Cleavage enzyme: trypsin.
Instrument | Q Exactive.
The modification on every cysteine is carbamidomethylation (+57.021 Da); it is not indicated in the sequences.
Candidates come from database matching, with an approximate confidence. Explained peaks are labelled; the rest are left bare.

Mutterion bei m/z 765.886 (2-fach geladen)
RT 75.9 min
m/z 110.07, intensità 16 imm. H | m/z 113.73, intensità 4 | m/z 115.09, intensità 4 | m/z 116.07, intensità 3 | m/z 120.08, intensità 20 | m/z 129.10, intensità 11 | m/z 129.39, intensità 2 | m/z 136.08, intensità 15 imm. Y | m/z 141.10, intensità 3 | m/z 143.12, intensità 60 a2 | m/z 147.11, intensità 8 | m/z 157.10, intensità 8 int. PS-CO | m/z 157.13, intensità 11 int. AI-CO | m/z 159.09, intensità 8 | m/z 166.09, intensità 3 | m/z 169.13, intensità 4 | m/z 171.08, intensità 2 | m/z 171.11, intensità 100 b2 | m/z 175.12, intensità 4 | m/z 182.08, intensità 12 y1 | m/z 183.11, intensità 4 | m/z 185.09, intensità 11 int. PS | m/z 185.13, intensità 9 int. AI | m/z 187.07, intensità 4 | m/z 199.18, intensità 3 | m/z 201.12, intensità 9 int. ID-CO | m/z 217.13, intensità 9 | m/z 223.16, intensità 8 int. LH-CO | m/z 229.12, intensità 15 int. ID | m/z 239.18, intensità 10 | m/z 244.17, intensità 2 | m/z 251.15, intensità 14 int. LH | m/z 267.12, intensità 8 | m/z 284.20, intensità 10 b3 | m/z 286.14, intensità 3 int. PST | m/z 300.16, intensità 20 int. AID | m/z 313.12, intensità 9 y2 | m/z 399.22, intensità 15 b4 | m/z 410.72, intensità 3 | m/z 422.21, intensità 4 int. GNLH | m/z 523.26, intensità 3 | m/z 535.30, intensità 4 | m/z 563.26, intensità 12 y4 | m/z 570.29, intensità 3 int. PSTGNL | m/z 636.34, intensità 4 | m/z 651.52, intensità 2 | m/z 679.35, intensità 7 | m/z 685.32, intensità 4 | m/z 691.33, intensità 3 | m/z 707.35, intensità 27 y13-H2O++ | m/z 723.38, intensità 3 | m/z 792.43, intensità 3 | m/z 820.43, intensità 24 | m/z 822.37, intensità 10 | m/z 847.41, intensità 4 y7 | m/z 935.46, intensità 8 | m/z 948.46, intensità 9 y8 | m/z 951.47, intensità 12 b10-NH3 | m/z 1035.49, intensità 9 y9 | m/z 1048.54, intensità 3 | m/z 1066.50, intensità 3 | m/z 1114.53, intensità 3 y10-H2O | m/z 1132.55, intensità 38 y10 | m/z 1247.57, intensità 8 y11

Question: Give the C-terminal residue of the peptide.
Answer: Y, that is, tyrosine.

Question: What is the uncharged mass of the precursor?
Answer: 1529.757 Da, the result of (m/z minus 1.00728) times 2.

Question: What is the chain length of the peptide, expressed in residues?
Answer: The peptide is 14 residues long.

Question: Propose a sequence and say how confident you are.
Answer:
1) VAIDPSTGNLHIMY	99%

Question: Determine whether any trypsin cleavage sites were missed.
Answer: No, none.

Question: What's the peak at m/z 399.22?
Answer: The ion b4 accounts for m/z 399.22: the first 4 residues (VAID), charge 1+.

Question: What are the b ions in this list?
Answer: b2, b3 and b4.